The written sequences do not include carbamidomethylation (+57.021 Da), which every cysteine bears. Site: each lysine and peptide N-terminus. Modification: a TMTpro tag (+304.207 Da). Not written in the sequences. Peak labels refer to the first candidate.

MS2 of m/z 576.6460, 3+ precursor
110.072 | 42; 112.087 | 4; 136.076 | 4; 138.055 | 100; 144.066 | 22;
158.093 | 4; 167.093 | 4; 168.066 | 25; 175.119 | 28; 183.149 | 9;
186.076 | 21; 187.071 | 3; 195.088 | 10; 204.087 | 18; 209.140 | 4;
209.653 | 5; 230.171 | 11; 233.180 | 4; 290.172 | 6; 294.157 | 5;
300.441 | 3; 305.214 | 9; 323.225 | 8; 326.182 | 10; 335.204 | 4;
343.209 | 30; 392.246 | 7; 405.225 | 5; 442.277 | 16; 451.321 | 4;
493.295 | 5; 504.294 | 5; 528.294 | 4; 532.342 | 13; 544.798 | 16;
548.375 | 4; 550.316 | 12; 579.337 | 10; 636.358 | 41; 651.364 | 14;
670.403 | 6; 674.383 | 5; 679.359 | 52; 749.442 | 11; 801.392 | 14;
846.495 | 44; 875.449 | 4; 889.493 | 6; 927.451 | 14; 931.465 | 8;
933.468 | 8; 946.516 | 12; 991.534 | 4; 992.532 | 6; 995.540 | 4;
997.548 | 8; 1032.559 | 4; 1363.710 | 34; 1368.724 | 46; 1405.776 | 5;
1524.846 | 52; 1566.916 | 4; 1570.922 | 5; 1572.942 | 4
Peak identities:
y1	175.119
y3	343.209
y4	442.277
y5	579.337
y5^2	290.172
y6	636.358
y7	749.442
y8	846.495
y10	1032.559
b1	392.246
b2	493.295
b3	550.316
b4	679.359
b6	889.493
b7	946.516
y1-NH3	158.093
y3-NH3	326.182
a4	651.364
ox HexNAc fragment	138.055
ox HexNAc fragment	144.066
ox HexNAc-2H2O	168.066
ox HexNAc-H2O	186.076
ox HexNAc	204.087
Y0	1524.846
GH-CO internal	167.093
GE internal	187.071
GH internal	195.088
GHV internal	294.157
PLGH internal	405.225
PLGHV internal	504.294
imm. H	110.072
imm. R-NH3	112.087
cleaved tag	305.214
Rank 1: STGEPLGHVPAR and O-linked sugar of composition HexNAc1 (+203.079 Da), position not fixed by the fragments
Chance of being right: 90%
Measured neutral mass: 1726.916 Da

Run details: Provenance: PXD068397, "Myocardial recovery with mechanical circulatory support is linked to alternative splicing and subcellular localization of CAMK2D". Material from Homo sapiens was analysed. The enzyme used for digestion was trypsin. The instrument used was Q Exactive HF-X. Fragments with a clear isotope pattern were recalculated as singly charged ions.